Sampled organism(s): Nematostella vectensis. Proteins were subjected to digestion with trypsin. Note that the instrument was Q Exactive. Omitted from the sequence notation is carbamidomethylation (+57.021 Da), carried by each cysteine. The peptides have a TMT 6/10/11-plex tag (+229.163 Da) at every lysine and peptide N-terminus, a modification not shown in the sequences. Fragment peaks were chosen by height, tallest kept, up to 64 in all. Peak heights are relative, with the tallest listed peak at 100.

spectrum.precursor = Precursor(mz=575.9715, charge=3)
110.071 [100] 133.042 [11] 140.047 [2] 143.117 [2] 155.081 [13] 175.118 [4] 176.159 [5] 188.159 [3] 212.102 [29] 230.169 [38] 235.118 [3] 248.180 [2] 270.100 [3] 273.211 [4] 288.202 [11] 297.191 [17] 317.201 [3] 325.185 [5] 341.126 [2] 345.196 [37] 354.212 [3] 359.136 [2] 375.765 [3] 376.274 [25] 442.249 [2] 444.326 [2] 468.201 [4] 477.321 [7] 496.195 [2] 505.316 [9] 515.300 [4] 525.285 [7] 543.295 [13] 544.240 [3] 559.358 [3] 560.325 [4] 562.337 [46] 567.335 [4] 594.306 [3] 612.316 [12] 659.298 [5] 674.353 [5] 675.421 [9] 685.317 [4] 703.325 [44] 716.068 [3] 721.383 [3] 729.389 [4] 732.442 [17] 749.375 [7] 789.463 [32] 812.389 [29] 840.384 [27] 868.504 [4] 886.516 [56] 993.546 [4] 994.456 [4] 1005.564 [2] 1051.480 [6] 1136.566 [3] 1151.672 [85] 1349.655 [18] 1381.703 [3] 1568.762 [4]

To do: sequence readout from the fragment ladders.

At charge 3+, a precursor m/z of 575.9715 gives a neutral mass of 1724.893 Da.

In the y series, reading runs from the C-terminus and begins at water plus a proton (19.018):
y1 376.274: +357.256 = K(+229.16)
y2 505.316: +129.042 = E
y3 562.337: +57.021 = G
y4 675.421: +113.084 = L/I
y5 732.442: +57.021 = G
y6 789.463: +57.021 = G
y7 886.516: +97.053 = P
y 1381.703: +495.187 = residues left unassigned
Taking the last y ion from MH+ leaves 344.20 = D with the terminal +229.16

In the b series, reading runs from the N-terminus and begins at a proton (1.007):
b1 345.196: +344.189 = D with the terminal +229.16
b2 442.249: +97.053 = P
b3 543.295: +101.046 = T
b4 703.325: +160.030 = C(+57.02)
b5 840.384: +137.059 = H
b7 994.456: +154.072 = a gap, perhaps G + P
b8 1051.480: +57.024 = G

The matched sequence, DPTCHPGGLGEK, has a theoretical mass of 1724.892 Da. The steps do not tell L from I, so the letters chosen there are not shown by the ladders.

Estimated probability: 99%
Marked peaks: y1 at 376.274; y2 at 505.316; y3 at 562.337; y4 at 675.421; y5 at 732.442; y6 at 789.463; y7 at 886.516; y11 at 1381.703; b1 at 345.196; b2 at 442.249; b3 at 543.295; b4 at 703.325; b5 at 840.384; b7 at 994.456; b8 at 1051.480; y7-H2O at 868.504; y8-H2O at 1005.564; b3-H2O at 525.285; b4-H2O at 685.317; a1 at 317.201; a3 at 515.300; a5 at 812.389; internal PG at 155.081; internal PGG at 212.102; internal HP at 235.118; internal PGGL at 325.185; internal PTC-H2O at 341.126; internal PTC at 359.136; internal PTCH at 496.195; H immonium at 110.071; C(cam) immonium at 133.042; intact tag at 230.169